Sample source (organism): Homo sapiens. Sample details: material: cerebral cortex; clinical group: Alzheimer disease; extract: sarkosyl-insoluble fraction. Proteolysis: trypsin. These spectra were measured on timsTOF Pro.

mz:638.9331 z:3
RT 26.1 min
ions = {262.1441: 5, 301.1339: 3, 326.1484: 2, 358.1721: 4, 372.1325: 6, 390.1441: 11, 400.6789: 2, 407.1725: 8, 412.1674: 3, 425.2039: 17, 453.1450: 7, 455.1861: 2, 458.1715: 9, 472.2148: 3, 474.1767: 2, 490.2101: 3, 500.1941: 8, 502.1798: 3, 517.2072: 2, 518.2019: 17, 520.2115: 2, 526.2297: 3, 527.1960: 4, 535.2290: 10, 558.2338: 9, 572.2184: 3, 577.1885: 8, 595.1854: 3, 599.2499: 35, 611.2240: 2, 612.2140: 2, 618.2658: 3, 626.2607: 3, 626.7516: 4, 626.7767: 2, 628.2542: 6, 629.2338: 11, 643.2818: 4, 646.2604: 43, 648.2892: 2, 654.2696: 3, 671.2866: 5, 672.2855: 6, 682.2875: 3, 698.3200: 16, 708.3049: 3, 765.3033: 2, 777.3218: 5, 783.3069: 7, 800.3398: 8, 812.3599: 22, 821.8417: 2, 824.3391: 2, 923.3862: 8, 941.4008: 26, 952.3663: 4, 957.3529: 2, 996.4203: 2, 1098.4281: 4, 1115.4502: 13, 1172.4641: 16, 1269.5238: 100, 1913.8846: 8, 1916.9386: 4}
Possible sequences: {"C[+71.0371]NTQQPGC[+71.0371]ENVC[+71.0371]YDK": "99%"}
Modified residues: propionamide on C1, propionamide on C8 and propionamide on C12 | Calculated mass: 1913.7706 Da | Error: +3.6 ppm | Matched intensity: 79% | Cleavages seen: 11 of 14 | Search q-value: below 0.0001 | Taxon: Homo sapiens | Order not fixed by the main ion series: C1-T3, D14-K15
Annotation:
* 262.1441 = y2+
* 358.1721 = int. TQQ
* 372.1325 = b3-H2O+
* 390.1441 = b3+
* 425.2039 = y3+
* 453.1450 = int. C[+71.0371]YD
* 458.1715 = int. PGC[+71.0371]E
* 472.2148 = int. NTQQ
* 490.2101 = a4+
* 500.1941 = b4-H2O+
* 517.2072 = int. C[+71.0371]ENV
* 518.2019 = b4+
* 558.2338 = y8++
* 599.2499 = y4+
* 618.2658 = a5+
* 626.2607 = y10-H2O++
* 626.7516 = y10-NH3++
* 628.2542 = b5-H2O+
* 629.2338 = b5-NH3+
* 646.2604 = b5+
* 671.2866 = int. PGC[+71.0371]ENV
* 698.3200 = y5+
* 783.3069 = b7-NH3+
* 800.3398 = b7+
* 812.3599 = y6+
* 923.3862 = y7-H2O+
* 941.4008 = y7+
* 957.3529 = b8-NH3+
* 1098.4281 = y8-NH3+
* 1115.4502 = y8+
* 1172.4641 = y9+
* 1269.5238 = y10+